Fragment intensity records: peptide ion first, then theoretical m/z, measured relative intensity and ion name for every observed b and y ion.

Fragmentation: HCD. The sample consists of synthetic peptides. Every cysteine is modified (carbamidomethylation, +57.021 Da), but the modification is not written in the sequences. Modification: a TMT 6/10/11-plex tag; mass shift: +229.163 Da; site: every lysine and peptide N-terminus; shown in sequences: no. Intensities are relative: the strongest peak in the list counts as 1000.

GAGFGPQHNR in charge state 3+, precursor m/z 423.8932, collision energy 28
[
* 120.081:390 immonium F
* 175.119:150 y1
* 213.614:140 y3 2+
* 289.162:240 y2
* 326.170:660 y5 2+
* 354.680:570 y6 2+
* 415.250:810 b3
* 426.221:650 y3
* 428.215:50 y7 2+
* 491.259:70 b8 2+
* 554.279:230 y4
* 562.319:470 b4
* 619.340:1000 b5
* 651.332:270 y5
* 708.354:140 y6
* 844.451:140 b7
]

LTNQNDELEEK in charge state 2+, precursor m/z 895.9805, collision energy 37
[
* 343.254:1000 b1
* 376.276:930 y1
* 444.302:490 b2
* 505.318:750 y2
* 558.345:420 b3
* 634.361:540 y3
* 686.403:350 b4
* 747.445:440 y4
* 800.446:220 b5
* 876.488:580 y5
* 915.473:830 b6
* 991.515:250 y6
* 1044.516:500 b7
* 1105.557:280 y7
* 1157.600:250 b8
* 1233.616:120 y8
* 1286.643:280 b9
* 1347.659:180 y9
* 1415.685:210 b10
* 1448.707:310 y10
]

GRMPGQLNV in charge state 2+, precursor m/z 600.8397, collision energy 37
[
* 118.086:70 y1
* 232.129:310 y2
* 287.192:50 b1
* 336.197:40 b4 2+
* 345.213:50 y3
* 364.707:260 b5 2+
* 428.737:910 b6 2+
* 443.293:230 b2
* 485.279:440 b7 2+
* 542.300:1000 b8 2+
* 574.333:120 b3
* 627.346:220 y6
* 728.407:140 b5
* 758.387:30 y7
* 856.466:320 b6
* 914.488:40 y8
* 969.550:100 b7
* 1083.593:40 b8
]

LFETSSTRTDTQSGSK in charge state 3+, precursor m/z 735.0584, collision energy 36
[
* 343.254:556 b1
* 376.276:444 y1
* 463.308:111 y2
* 490.323:222 b2
* 520.329:333 y3
* 576.317:111 b8 2+
* 607.361:444 y4
* 619.365:222 b3
* 684.354:1000 b10 2+
* 792.905:333 y13 2+
* 807.445:111 b5
* 836.468:667 y6
* 857.426:222 y14 2+
* 894.477:111 b6
* 930.960:667 y15 2+
* 951.494:222 y7
* 1052.542:111 y8
]

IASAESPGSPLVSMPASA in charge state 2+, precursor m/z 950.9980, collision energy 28
[
* 345.177:1000 y4
* 476.217:102 y5
* 563.249:61 y6
* 701.403:163 b5
* 788.435:388 b6
* 1029.541:469 b9
* 1239.678:163 b11
* 1338.747:224 b12
* 1425.779:82 b13
* 1556.819:286 b14
]

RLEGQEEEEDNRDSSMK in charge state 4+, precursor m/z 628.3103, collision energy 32
[
* 314.703:40 b3 2+
* 376.276:70 y1
* 407.243:40 b5 2+
* 471.764:70 b6 2+
* 476.758:20 y6 2+
* 507.316:40 y2
* 533.779:1000 y7 2+
* 536.285:70 b7 2+
* 572.278:60 b12 3+
* 591.293:60 y8 2+
* 594.348:50 y3
* 600.807:70 b8 2+
* 610.620:90 b13 3+
* 655.814:50 y9 2+
* 665.328:90 b9 2+
* 681.380:50 y4
* 720.335:60 y10 2+
* 722.841:840 b10 2+
* 784.857:80 y11 2+
* 796.407:60 y5
* 849.378:60 y12 2+
* 941.918:60 y14 2+
* 1006.439:20 y15 2+
]

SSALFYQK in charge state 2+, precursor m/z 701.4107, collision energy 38
[
* 317.202:470 b1
* 376.276:760 y1
* 404.234:490 b2
* 475.271:1000 b3
* 504.334:530 y2
* 588.355:990 b4
* 667.398:570 y3
* 735.424:690 b5
* 814.466:390 y4
* 898.487:230 b6
* 927.550:140 y5
* 998.587:130 y6
* 1026.546:140 b7
* 1085.619:120 y7
]

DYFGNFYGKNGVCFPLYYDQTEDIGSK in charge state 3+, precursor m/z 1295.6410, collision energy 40
[
* 345.197:1000 b1
* 376.276:670 y1
* 463.308:340 y2
* 508.260:460 b2
* 520.329:900 y3
* 633.413:930 y4
* 655.329:260 b3
* 712.350:210 b4
* 748.440:420 y5
* 775.906:250 b9 2+
* 826.393:510 b5
* 832.927:210 b10 2+
* 861.438:400 b11 2+
* 877.483:170 y6
* 910.972:310 b12 2+
* 973.462:390 b6
* 978.531:220 y7
* 990.988:430 b13 2+
* 1064.522:220 b14 2+
* 1106.589:260 y8
* 1136.525:170 b7
* 1193.547:90 b8
* 1221.616:220 y9
]

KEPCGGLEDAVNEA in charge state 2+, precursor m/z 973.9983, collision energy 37
[
* 333.140:10 y3
* 587.428:80 b1
* 600.844:100 b7 2+
* 665.365:130 b8 2+
* 716.471:120 b2
* 722.879:1000 b9 2+
* 758.398:270 b10 2+
* 807.932:50 b11 2+
* 864.953:40 b12 2+
* 973.554:20 b4
* 1087.597:20 b6
* 1200.681:10 b7
* 1329.724:10 b8
* 1444.751:30 b9
* 1515.788:10 b10
]

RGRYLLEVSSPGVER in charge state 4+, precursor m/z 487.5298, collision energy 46
[
* 175.119:550 y1
* 200.469:20 b3 3+
* 254.824:50 b4 3+
* 279.156:290 y5 2+
* 292.519:70 b5 3+
* 300.201:90 b3 2+
* 304.162:130 y2
* 330.213:70 b6 3+
* 373.228:430 b7 3+
* 381.732:80 b4 2+
* 386.271:40 b1
* 403.230:130 y3
* 406.250:10 b8 3+
* 438.274:200 b5 2+
* 443.293:10 b2
* 460.251:1000 y4
* 494.816:250 b6 2+
* 557.304:660 y5
* 559.338:780 b7 2+
* 599.394:20 b3
* 608.872:40 b8 2+
* 644.336:90 y6
* 652.388:20 b9 2+
* 731.368:80 y7
* 875.541:10 b5
]

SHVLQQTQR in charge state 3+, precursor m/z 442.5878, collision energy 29
[
* 175.119:130 y1
* 227.634:200 b2 2+
* 277.168:350 b3 2+
* 303.178:30 y2
* 317.202:40 b1
* 333.710:100 b4 2+
* 397.740:130 b5 2+
* 404.225:130 y3
* 454.261:1000 b2
* 532.284:360 y4
* 553.330:340 b3
* 660.342:590 y5
* 666.414:130 b4
* 773.426:350 y6
]

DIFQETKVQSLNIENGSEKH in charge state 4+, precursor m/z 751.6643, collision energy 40
[
* 156.077:1000 y1
* 257.171:80 y2 2+
* 321.692:30 y3 2+
* 345.197:440 b1
* 365.208:60 y4 2+
* 393.719:70 y5 2+
* 450.740:50 y6 2+
* 458.281:430 b2
* 513.335:230 y2
* 571.804:20 y8 2+
* 605.350:290 b3
* 642.377:70 y3
* 660.882:670 b7 2+
* 710.416:400 b8 2+
* 729.409:60 y4
* 733.408:180 b4
* 774.445:320 b9 2+
* 786.431:170 y5
* 800.436:30 y17 3+
* 817.961:280 b10 2+
* 842.447:170 y13 2+
* 862.451:110 b5
* 874.503:140 b11 2+
* 900.474:130 y6
* 931.525:340 b12 2+
* 963.498:70 b6
* 1029.516:90 y7
* 1256.643:30 y9
]